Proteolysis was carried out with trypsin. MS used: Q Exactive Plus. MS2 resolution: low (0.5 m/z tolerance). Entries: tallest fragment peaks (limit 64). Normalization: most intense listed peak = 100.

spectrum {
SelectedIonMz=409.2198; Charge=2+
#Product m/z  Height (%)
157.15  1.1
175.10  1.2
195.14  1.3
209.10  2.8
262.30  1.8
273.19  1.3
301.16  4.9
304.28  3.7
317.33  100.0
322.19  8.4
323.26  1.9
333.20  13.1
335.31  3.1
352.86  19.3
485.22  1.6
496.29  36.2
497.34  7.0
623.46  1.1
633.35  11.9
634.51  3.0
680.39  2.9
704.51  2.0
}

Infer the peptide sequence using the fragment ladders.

A precursor at m/z 409.2198 with charge 2+ means a neutral mass of 816.425 Da.

y ladder as read from the C-terminus, with water plus a proton (19.018) as the base:
y1 175.10: +156.08 = R
y3 333.20: +158.10 = maybe A + S, or G + T; order not shown
y4 496.29: +163.09 = Y
y5 633.35: +137.06 = H
y6 704.51: +71.16 = A
Final y -> MH+: 112.92 = L/I

Putting the steps together: LAHY<gap 158.10>R. This is not a full sequence. Read L as L or I.

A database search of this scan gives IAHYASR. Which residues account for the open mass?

AS weighs 158.069, for the gap of 158.10.
Calculated mass 816.424 Da; observed 816.425 Da.

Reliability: 0.99
Annotated peaks: y1 175.10, b3-H2O 304.28, y5^2+ 317.33, b3 322.19, y3 333.20, y6^2+ 352.86, y4 496.29, y4 isotope 497.34, y5 633.35, y5 isotope 634.51, y6 704.51